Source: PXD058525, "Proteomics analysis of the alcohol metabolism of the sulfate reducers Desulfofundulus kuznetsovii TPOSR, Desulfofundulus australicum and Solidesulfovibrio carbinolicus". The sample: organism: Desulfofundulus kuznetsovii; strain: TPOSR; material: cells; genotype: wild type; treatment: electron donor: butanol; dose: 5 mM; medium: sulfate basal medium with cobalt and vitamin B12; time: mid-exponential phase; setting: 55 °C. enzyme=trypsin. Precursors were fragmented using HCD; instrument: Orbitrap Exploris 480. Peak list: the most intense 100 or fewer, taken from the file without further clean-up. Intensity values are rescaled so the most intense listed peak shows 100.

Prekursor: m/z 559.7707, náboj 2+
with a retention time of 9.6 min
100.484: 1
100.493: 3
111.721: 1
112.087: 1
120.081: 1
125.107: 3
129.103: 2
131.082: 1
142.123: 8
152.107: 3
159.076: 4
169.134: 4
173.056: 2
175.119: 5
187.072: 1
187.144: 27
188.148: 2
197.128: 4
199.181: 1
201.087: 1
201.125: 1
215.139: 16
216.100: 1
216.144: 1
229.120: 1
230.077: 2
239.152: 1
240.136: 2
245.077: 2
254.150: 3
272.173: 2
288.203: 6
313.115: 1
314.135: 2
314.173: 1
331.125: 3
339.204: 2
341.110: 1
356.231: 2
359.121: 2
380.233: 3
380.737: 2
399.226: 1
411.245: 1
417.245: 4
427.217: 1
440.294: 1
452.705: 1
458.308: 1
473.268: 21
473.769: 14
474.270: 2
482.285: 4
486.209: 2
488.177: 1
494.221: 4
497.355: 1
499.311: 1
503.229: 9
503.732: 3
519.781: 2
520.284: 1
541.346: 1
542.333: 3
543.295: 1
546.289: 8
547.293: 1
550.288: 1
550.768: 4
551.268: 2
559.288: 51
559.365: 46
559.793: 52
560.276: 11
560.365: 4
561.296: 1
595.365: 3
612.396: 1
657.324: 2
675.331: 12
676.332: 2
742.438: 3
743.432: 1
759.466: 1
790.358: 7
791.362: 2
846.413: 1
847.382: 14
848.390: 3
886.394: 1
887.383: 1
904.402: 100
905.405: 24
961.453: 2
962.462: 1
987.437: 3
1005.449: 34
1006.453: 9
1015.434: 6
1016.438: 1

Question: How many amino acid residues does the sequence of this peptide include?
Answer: Length: 10 residues.

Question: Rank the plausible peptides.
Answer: LTGGDEEELR [99%]

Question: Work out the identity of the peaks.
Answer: Imm-R-NH3 = 112.09, internal TG-CO = 131.08, internal TG = 159.08, internal GD = 173.06, y1 = 175.12, a2 = 187.14, a2 iso1 = 188.15, b2-H2O = 197.13, b2 = 215.14, internal TGG = 216.10, b2 iso1 = 216.14, internal GGD = 230.08, internal DE = 245.08, b3-H2O = 254.15, y2 = 288.20, internal TGGD = 331.13, internal GGDE = 359.12, y3 = 417.25, y8^2 = 452.71, y9-H2O^2 = 494.22, y9^2 = 503.23, y9^2 iso1 = 503.73, y4 = 546.29, y4 iso1 = 547.29, p-H2O^2 = 550.77, p-H2O^2 iso1 = 551.27, y5-H2O = 657.32, y5 = 675.33, y5 iso1 = 676.33, y6 = 790.36, y6 iso1 = 791.36, y7 = 847.38, y7 iso1 = 848.39, y8-H2O = 886.39, y8-NH3 = 887.38, y8 = 904.40, y8 iso1 = 905.41, y9-H2O = 987.44, y9 = 1005.45, y9 iso1 = 1006.45

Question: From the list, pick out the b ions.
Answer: b2.

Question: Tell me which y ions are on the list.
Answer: y1, y2, y3, y4, y5, y6, y7, y8 and y9.